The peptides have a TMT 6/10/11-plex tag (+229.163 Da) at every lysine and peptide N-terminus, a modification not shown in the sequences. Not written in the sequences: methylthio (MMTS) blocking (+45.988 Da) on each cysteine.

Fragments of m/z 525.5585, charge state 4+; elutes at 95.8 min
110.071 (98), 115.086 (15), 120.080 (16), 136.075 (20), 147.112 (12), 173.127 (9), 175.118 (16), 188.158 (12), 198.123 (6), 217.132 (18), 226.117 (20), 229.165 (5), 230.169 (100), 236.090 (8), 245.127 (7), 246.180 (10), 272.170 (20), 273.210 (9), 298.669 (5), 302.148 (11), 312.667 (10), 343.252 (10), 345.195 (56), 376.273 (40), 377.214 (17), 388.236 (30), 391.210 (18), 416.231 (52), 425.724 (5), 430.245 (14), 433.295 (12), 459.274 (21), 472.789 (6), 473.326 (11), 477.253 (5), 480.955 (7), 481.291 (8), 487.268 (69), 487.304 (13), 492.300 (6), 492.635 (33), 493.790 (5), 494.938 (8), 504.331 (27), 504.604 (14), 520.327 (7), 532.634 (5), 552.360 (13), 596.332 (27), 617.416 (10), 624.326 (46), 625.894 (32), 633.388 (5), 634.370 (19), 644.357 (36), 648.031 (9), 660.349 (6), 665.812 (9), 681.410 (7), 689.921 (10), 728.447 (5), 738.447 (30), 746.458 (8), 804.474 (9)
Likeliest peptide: DAAHPQFKEIQK
Estimated confidence: 99%
Elemental formula: C87[13C]12H158N21[15N]3O25
Share of listed intensity explained: 68%
Bond coverage: 11 of 11
Neutral mass: 2098.205 Da
Stretches of unproven order: none
Identified fragments:
110.071 98 H immonium
115.086 15 unassigned
120.080 16 F immonium
136.075 20 unassigned
147.112 12 unassigned
173.127 9 unassigned
175.118 16 unassigned
188.158 12 unassigned
198.123 6 int. PQ-CO
217.132 18 unassigned
226.117 20 int. PQ
229.165 5 unassigned
230.169 100 cleaved tag
236.090 8 unassigned
245.127 7 unassigned
246.180 10 unassigned
272.170 20 unassigned
273.210 9 unassigned
298.669 5 unassigned
302.148 11 unassigned
312.667 10 b4++
343.252 10 unassigned
345.195 56 b1+
376.273 40 y1+
377.214 17 unassigned
388.236 30 a2+
391.210 18 unassigned
416.231 52 b2+
425.724 5 unassigned
430.245 14 unassigned
433.295 12 unassigned
459.274 21 a3+
472.789 6 unassigned
473.326 11 unassigned
477.253 5 unassigned
480.955 7 unassigned
481.291 8 unassigned
487.268 69 b3+
487.304 13 y2-NH3+
492.300 6 unassigned
492.635 33 y8+++
493.790 5 unassigned
494.938 8 b9+++
504.331 27 y2+
504.604 14 unassigned
520.327 7 unassigned
532.634 5 b10+++
552.360 13 y5++
596.332 27 a4+
617.416 10 y3+
624.326 46 b4+
625.894 32 y6++
633.388 5 int. QFK
634.370 19 int. FKE
644.357 36 unassigned
648.031 9 unassigned
660.349 6 unassigned
665.812 9 unassigned
681.410 7 y7-NH3++
689.921 10 y7++
728.447 5 y4-H2O+
738.447 30 y8++
746.458 8 y4+
804.474 9 unassigned

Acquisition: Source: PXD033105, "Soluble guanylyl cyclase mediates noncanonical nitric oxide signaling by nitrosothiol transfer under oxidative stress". The study covers Mus musculus and Rattus norvegicus. Protein cleavage by trypsin. Instrument of acquisition: Q Exactive HF.